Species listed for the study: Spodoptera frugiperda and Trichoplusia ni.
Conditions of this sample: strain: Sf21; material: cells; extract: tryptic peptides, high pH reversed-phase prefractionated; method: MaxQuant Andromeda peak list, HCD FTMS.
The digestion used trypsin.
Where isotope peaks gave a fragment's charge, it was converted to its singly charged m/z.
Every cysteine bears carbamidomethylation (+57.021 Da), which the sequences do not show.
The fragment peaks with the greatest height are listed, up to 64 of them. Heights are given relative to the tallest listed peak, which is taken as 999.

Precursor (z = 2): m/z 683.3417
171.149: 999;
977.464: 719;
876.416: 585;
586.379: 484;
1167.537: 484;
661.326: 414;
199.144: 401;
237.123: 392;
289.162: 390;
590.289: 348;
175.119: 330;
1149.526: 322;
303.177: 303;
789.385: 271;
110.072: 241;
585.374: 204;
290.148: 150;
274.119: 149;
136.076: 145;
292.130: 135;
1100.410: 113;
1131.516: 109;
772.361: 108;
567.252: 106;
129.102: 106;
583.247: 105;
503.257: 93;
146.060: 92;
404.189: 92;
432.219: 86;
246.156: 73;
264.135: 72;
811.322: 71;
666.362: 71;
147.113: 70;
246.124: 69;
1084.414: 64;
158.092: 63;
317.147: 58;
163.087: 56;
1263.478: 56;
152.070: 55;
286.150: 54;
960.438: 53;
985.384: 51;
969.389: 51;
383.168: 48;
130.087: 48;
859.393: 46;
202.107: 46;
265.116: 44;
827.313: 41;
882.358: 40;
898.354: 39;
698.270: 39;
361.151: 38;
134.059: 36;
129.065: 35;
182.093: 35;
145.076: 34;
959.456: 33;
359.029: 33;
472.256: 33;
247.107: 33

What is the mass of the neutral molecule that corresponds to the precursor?
1364.669 Da, obtained as 2 × (m/z − 1.00728).

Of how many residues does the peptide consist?
Length: 12 residues.

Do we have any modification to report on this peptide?
Yes, list oxidation to kynurenine on W3.

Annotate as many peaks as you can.
175.119 [y1]; 303.177 [y2]; 432.219 [y3]; 503.257 [y4]; 590.289 [y5]; 661.326 [y6]; 789.385 [y7]; 876.416 [y8]; 977.464 [y9]; 1167.537 [y10]; 199.144 [b2]; 158.092 [y1-NH3]; 286.150 [y2-NH3]; 772.361 [y7-NH3]; 859.393 [y8-NH3]; 959.456 [y9-H2O]; 960.438 [y9-NH3]; 1149.526 [y10-H2O]; 472.256 [b4-H2O]; 171.149 [a2]; 264.135 [internal W[Trp->Kynurenin]T-CO]; 274.119 [internal W[Trp->Kynurenin]T-H2O]; 290.148 [internal VW[Trp->Kynurenin]]; 292.130 [internal W[Trp->Kynurenin]T]; 317.147 [internal TSQ]

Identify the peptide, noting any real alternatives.
VVW[Trp->Kynurenin]TSQASAEQR
Conf.: strong, 90%
Alternatives: none

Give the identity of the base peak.
The peak at m/z 171.149 is assigned to a2, which represents the first 2 residues (VV), charge 1+, minus CO.

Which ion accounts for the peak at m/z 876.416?
Identity of m/z 876.416: y8 - the last 8 residues (SQASAEQR), charge 1+.

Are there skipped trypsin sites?
No missed cleavages.